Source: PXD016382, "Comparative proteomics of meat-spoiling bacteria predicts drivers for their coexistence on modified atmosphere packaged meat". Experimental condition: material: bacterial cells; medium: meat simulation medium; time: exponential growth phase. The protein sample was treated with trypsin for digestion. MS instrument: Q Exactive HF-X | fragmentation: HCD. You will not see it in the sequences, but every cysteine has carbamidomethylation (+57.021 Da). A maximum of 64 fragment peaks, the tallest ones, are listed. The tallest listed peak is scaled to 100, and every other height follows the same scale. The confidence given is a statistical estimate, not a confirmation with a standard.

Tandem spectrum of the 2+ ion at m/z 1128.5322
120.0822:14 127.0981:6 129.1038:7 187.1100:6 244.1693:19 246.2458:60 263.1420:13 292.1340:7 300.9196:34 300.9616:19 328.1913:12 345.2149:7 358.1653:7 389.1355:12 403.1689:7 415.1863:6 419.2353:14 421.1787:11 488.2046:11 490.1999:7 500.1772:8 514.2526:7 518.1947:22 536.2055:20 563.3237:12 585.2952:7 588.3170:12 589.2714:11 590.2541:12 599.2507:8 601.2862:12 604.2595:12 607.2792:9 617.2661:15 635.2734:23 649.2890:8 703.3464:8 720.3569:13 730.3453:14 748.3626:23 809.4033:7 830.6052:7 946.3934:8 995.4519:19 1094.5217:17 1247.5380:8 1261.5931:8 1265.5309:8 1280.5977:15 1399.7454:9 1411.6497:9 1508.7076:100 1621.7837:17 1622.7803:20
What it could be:
1) FGSEDVLPMWVADMDFATPK, firm
Precursor mass error: +9.7 ppm
Share of listed intensity explained: 58%
Bonds covered: 13 of 19
From protein: cysteine-S-conjugate beta-lyase (RAK27_00025, A0AAW9JKG3)
What each peak is: 244.1693 -> y2 +PK; 345.2149 -> y3 +T; 563.3237 -> y5 +FA; 809.4033 -> y7 +MD; 995.4519 -> y9 +AD; 1094.5217 -> y10 +V; 1280.5977 -> y11 +W; 1411.6497 -> y12 +M; 1508.7076 -> y13 +P; 1621.7837 -> y14 +L; 292.1340 -> b3 +FGS; 421.1787 -> b4 +E; 536.2055 -> b5 +D; 635.2734 -> b6 +V; 748.3626 -> b7 +L; 1261.5931 -> b11; 129.1038 -> y1-H2O; 328.1913 -> y3-NH3; 403.1689 -> b4-H2O; 518.1947 -> b5-H2O; 617.2661 -> b6-H2O; 730.3453 -> b7-H2O; 607.2792 -> a6; 389.1355 -> GSED internal; 415.1863 -> PMW internal; 514.2526 -> PMWV internal; 120.0822 -> imm F; 1622.7803 -> y14 isotope